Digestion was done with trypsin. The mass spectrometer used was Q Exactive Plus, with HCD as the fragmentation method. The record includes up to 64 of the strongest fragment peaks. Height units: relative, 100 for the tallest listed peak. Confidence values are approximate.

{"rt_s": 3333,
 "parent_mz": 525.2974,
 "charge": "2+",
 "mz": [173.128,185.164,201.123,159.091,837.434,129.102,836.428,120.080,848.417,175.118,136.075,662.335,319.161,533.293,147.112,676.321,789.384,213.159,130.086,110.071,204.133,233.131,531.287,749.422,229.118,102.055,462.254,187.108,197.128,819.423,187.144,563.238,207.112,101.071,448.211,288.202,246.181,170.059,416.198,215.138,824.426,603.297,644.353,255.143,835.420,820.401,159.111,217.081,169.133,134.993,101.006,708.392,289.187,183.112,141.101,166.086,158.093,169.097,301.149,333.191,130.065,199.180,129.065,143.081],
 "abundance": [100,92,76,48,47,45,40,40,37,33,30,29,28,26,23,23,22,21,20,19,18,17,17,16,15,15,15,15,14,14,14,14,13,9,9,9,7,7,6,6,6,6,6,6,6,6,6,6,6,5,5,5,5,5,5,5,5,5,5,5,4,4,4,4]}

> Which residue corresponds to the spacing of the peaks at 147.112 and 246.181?
A residue mass of 99.068, that of valine (V), matches the observed gap of 99.069.

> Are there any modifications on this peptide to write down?
No, none to report.

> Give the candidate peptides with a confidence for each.
LVEFVSEVK
ID confidence: near certain, 98%
Competing matches: -

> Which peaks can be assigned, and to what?
a2 185.164, y7 837.434, y1-H2O 129.102, immonium F 120.080, y1 147.112, b2 213.159, y1-NH3 130.086, immonium E 102.055, y4 462.254, y7-H2O 819.423, y2 246.181, y7-NH3 820.401, y6 708.392

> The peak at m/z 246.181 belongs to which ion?
Ion: y2. m/z: 246.181. Corresponds to the last 2 residues (VK), charge 1+.

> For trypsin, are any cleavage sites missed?
Zero.